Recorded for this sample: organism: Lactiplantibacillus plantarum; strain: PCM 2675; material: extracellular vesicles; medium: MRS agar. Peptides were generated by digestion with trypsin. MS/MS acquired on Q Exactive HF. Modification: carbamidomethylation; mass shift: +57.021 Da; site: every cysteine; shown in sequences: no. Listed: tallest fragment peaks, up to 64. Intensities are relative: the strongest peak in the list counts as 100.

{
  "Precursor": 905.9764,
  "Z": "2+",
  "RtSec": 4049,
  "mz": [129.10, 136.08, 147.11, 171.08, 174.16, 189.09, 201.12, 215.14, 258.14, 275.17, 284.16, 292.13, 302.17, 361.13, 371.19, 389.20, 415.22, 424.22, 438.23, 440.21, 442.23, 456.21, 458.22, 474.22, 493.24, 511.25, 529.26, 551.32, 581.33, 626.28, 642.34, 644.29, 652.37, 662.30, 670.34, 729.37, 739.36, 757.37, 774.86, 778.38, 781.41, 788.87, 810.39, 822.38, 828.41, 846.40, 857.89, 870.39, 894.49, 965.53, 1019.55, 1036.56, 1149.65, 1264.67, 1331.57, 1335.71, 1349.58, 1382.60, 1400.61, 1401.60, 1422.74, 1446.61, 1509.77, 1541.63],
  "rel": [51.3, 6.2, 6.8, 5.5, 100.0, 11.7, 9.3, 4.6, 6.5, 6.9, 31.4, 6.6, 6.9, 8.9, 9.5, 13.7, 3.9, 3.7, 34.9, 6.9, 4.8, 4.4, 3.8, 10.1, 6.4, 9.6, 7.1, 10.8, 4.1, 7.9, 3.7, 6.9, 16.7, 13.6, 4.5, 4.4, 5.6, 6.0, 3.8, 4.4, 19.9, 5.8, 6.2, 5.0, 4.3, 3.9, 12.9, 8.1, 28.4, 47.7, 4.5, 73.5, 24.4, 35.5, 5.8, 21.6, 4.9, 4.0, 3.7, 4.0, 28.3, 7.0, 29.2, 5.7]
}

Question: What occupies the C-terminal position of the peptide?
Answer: Lysine [K].

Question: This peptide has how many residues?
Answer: Residue count: 17.

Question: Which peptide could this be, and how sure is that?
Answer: STLSSADIAALETIYQK, probability 99%

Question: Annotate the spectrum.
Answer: y_1+ at 147.11 | y_2+ at 275.17 | y_3+ at 438.23 | y_4+ at 551.32 | y_5+ at 652.37 | y_6+ at 781.41 | y_7+ at 894.49 | y_8+ at 965.53 | y_9+ at 1036.56 | y_10+ at 1149.65 | y_11+ at 1264.67 | y_12+ at 1335.71 | y_13+ at 1422.74 | y_14+ at 1509.77 | b_2+ at 189.09 | b_3+ at 302.17 | b_4+ at 389.20 | b_7+ at 662.30 | y_1-H2O+ at 129.10 | y_2-NH3+ at 258.14 | y_9-NH3+ at 1019.55 | b_2-H2O+ at 171.08 | b_3-H2O+ at 284.16 | b_4-H2O+ at 371.19 | b_5-H2O+ at 458.22 | b_6-H2O+ at 529.26 | b_7-H2O+ at 644.29 | b_8-H2O+ at 757.37 | b_9-H2O+ at 828.41 | internal LS at 201.12 | internal TL at 215.14 | internal YQ at 292.13 | internal SSAD at 361.13 | internal ALET at 415.22 | immonium Y at 136.08

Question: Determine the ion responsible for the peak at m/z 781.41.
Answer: The ion observed at m/z 781.41 is y_6+. It represents the last 6 residues (ETIYQK), charge 1+.

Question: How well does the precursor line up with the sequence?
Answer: The m/z calculates to 905.9753, so the error is +1.2 ppm.

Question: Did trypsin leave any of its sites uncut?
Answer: Zero.